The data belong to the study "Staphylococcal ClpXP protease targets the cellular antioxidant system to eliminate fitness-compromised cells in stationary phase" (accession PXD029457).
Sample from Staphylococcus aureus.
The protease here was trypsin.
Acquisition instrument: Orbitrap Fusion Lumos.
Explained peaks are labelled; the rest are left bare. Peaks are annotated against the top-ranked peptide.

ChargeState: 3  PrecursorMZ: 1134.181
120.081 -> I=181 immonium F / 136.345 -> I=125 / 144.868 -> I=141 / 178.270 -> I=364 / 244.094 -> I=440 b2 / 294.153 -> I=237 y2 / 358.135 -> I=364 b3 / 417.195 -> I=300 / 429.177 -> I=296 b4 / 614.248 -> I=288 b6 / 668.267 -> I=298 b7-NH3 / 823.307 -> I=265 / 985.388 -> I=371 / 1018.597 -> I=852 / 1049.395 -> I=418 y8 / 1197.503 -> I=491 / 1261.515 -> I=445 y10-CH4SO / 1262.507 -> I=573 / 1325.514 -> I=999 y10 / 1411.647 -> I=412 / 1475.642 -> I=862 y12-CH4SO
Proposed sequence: NENANAATALTDVTTQFVTIFESM[Oxidation]DNEYM[Oxidation]K [low, 60%]; none of these [low, 40%]
Neutral mass: 3399.521 Da